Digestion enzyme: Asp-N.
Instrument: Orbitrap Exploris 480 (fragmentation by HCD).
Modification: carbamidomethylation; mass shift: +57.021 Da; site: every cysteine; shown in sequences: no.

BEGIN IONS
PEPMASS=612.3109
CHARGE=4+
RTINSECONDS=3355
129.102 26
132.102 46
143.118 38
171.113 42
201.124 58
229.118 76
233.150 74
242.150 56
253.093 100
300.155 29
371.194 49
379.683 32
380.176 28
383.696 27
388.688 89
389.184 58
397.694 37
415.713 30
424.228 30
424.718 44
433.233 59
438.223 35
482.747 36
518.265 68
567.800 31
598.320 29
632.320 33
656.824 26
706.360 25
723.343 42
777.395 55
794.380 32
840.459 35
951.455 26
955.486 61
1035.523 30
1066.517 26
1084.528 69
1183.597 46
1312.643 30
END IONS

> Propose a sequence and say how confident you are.
DHKPTNTVAAVEVEN[Deamidated]NKHVETL [0.95]

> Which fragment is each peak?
{"b2": 253.093, "b7-H2O++": 388.688, "internal VE": 229.118, "y2": 233.150, "y9": 1084.528, "b10++": 518.265, "y8": 955.486, "b7-NH3++": 389.184, "internal TV": 201.124, "internal VAA": 242.150, "y14++": 777.395, "internal AAVE": 371.194, "y10": 1183.597, "y1": 132.102, "internal VA": 171.113, "internal VA-CO": 143.118, "b7++": 397.694, "b9++": 482.747, "y11+++": 438.223, "y7": 840.459, "b12++": 632.320, "b7": 794.380, "b11++": 567.800, "b10": 1035.523, "y11": 1312.643, "internal AVE": 300.155, "y5": 598.320, "y9-H2O": 1066.517, "y11++": 656.824, "y12++": 706.360}

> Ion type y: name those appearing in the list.
y1, y2, y5, y7, y8, y9, y10, y11, y12 and y14.